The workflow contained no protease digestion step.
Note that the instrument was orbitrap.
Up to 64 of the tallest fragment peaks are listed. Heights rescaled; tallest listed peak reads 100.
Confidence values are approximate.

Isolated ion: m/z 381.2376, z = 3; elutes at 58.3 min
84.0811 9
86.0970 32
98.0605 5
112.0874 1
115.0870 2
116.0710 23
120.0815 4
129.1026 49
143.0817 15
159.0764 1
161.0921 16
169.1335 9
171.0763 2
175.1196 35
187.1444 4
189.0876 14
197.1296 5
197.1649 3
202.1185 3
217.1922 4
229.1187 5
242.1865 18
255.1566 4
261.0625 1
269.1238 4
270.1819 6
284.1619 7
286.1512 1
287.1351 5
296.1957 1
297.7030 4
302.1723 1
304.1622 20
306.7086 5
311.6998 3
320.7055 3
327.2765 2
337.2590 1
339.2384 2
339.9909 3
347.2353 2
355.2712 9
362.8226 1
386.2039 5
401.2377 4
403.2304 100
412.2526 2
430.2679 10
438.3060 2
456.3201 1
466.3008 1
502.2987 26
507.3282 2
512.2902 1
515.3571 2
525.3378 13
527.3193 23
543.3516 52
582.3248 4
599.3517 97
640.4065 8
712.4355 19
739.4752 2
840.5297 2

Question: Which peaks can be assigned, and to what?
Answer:
ion	m/z
Imm-K-NH3	84.0811
Imm-L/I	86.0970
Imm-R-NH3	112.0874
a2	161.0921
internal-PV-CO	169.1335
b2-H2O	171.0763
y1	175.1196
b2	189.0876
internal-PV	197.1296
y3^2	202.1185
internal-VE	229.1187
internal-LK	242.1865
b3-H2O	284.1619
y2-H2O	286.1512
y2-NH3	287.1351
internal-PVV	296.1957
b3	302.1723
y2	304.1622
b6-H2O^2	311.6998
b6^2	320.7055
internal-KIP	339.2384
internal-LKI	355.2712
y3-NH3	386.2039
y3	403.2304
b4-H2O	412.2526
b4	430.2679
internal-KIPV	438.3060
internal-TLKI	456.3201
y4	502.2987
a5	515.3571
b5-H2O	525.3378
b5	543.3516
y5-NH3	582.3248
y5	599.3517
b6	640.4065
y6	712.4355
b7	739.4752
y7	840.5297

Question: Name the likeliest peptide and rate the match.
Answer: STLKIPVVER (secure)

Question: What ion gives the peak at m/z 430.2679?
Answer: The identity of the m/z 430.2679 peak is b4: the first 4 residues (STLK), charge 1+.

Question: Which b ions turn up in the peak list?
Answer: b2, b3, b4, b5, b6 and b7.

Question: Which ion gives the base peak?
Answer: It is y3 at m/z 403.2304: the last 3 residues (VER), charge 1+.

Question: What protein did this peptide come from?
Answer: Lysine-specific demethylase 5A (KDM5A, P29375), residues 103 to 112.